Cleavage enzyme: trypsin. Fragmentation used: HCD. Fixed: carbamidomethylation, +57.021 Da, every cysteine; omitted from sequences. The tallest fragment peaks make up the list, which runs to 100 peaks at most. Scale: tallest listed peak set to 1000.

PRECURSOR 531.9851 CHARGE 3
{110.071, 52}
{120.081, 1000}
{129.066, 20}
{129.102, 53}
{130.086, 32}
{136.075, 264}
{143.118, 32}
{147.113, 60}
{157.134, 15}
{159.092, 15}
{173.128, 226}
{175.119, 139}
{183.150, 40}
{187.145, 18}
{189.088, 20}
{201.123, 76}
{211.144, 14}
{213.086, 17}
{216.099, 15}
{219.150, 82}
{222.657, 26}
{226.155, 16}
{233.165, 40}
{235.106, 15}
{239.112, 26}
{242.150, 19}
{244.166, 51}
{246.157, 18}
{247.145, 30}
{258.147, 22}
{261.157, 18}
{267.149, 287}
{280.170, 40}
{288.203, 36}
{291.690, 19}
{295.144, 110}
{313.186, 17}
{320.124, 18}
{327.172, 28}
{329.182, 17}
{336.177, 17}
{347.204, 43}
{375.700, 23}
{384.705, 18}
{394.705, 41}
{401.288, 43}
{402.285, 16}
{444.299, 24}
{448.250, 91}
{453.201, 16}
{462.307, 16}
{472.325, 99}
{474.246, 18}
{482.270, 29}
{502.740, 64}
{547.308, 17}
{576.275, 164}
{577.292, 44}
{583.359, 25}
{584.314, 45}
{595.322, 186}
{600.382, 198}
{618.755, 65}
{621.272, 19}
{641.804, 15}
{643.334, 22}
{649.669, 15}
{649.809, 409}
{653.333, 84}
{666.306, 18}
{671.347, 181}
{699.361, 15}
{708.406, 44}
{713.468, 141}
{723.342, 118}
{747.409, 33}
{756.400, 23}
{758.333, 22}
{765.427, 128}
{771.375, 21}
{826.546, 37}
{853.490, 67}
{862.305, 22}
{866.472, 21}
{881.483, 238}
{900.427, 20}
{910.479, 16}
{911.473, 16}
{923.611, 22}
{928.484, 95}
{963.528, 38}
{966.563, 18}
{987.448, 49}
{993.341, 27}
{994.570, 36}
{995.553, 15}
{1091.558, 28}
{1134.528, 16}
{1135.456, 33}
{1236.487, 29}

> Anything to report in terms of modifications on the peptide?
No, there is none to report.

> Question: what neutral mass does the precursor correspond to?
Taking the proton mass 1.00728 off the m/z and then multiplying by 3 gives 1592.933 Da.

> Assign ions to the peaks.
175.119 [y1+] | 288.203 [y2+] | 401.288 [y3+] | 472.325 [y4+] | 600.382 [y5+] | 713.468 [y6+] | 826.546 [y7+] | 923.611 [y8+] | 462.307 [y8++] | 584.314 [b5+] | 671.347 [b6+] | 336.177 [b6++] | 384.705 [b7++] | 881.483 [b8+] | 994.570 [b9+] | 583.359 [y5-NH3+] | 653.333 [b6-H2O+] | 327.172 [b6-H2O++] | 375.700 [b7-H2O++] | 853.490 [a8+] | 313.186 [internal LQA]

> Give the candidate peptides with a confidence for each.
1. RLQGESPLLQALIR (99%)

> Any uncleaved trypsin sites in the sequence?
1; cleavage was missed after R1.

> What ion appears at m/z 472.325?
The peak at m/z 472.325 is assigned to y4+, which represents the last 4 residues (ALIR), charge 1+.

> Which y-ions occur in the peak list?
y1, y2, y3, y4, y5, y6, y7 and y8.